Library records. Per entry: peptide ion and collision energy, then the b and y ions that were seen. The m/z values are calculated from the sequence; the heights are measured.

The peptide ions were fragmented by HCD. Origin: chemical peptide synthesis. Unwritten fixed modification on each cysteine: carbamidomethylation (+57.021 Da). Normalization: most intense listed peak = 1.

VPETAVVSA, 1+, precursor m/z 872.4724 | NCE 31
177.087 0.02 y2
197.128 0.07 b2
276.155 0.03 y3
326.171 0.09 b3
427.219 0.11 b4
498.256 1.00 b5
597.324 0.77 b6
696.393 0.16 b7
773.404 0.02 y8
783.425 0.02 b8

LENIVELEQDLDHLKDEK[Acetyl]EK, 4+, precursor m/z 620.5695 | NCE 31
147.113 0.23 y1
243.134 0.58 b2
276.155 0.06 y2
311.175 0.05 y7^3
357.177 0.68 b3
446.261 0.16 y3
470.261 0.45 b4
569.329 0.17 b5
575.304 0.20 y4
594.635 0.06 y14^3
690.330 0.22 y5
698.372 0.38 b6
770.386 0.99 y12^2
811.456 0.13 b7
818.425 0.34 y6
834.907 1.00 y13^2
891.449 0.85 y14^2
931.509 0.19 y7
955.971 0.74 y15^2
1005.505 0.63 y16^2
1062.047 0.04 y17^2
1068.557 0.22 b9
1183.584 0.09 b10

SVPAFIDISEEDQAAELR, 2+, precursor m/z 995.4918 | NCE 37
175.119 0.27 y1
187.108 0.06 b2
288.203 0.35 y2
355.198 0.04 b4
417.246 0.06 y3
488.283 0.11 y4
559.320 0.12 y5
687.378 0.57 y6
802.405 0.24 y7
931.448 0.25 y8
1060.491 0.25 y9
1147.523 1.00 y10
1260.607 0.56 y11
1375.634 0.67 y12
1488.718 0.38 y13
1635.786 0.17 y14
1706.823 0.08 y15
1803.876 0.06 y16

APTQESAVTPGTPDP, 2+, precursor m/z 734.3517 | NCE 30
169.097 0.02 b2
231.098 0.03 y2
270.145 0.02 b3
398.203 0.05 b4
429.198 0.48 y4
527.246 0.12 b5
614.278 0.14 b6
684.320 1.00 y7
685.315 0.46 b7
783.388 0.03 y8
784.384 0.60 b8
1039.505 0.13 b11

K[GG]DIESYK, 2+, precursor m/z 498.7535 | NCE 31
147.113 0.47 y1
310.176 0.27 y2
358.172 0.15 b2
397.208 0.51 y3
471.256 0.11 b3
526.251 0.43 y4
600.299 0.07 b4
639.335 0.81 y5
687.331 0.10 b5
754.362 1.00 y6
850.394 0.05 b6

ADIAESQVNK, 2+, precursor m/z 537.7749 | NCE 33
147.113 0.13 y1
187.071 0.18 b2
261.156 0.27 y2
300.155 0.34 b3
360.224 0.16 y3
371.193 0.08 b4
444.743 0.05 y8^2
488.283 0.04 y4
500.235 0.04 b5
575.315 0.37 y5
587.267 0.02 b6
704.357 0.59 y6
715.326 0.01 b7
775.394 1.00 y7
814.394 0.02 b8
888.479 0.15 y8
1003.505 0.04 y9